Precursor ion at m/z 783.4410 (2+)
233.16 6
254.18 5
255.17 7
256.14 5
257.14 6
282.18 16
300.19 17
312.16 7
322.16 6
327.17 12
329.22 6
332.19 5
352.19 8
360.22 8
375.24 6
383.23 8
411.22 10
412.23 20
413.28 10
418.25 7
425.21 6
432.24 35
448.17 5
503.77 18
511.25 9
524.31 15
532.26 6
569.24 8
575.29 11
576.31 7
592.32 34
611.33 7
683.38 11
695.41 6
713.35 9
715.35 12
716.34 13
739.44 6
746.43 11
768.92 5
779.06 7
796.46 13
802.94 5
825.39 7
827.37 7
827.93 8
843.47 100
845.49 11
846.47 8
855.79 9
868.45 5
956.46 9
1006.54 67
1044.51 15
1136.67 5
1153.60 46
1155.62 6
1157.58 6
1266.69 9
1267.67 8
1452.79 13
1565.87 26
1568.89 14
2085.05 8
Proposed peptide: LSVLFYPWKPTSK
Certainty: almost certain, 99%
Modified residues: none; Error: +1.3 ppm; Matched intensity: 46%; Source protein: Beta-mannosidase (Manba, Q8K2I4); Order taken from the database: P10-K13
Fragment matches:
282.18: b3-H2O
300.19: b3
413.28: b4
432.24: y4
503.77: y8²⁺
683.38: y11²⁺
746.43: y6
843.47: y7
1006.54: b8
1153.60: y9
1266.69: y10
1452.79: y12
1565.87: p

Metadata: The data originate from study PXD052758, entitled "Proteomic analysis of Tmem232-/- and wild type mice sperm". Organism of origin: Mus musculus. Recorded for this sample: material: sperm from caudal epididymis; time: 8 weeks old; multiplexed genotypes: Tmem232 knockout and wild type. Protein digestion was performed with trypsin. Instrument of acquisition: timsTOF Pro. Charge deconvolution was applied to those fragments whose charge was readable.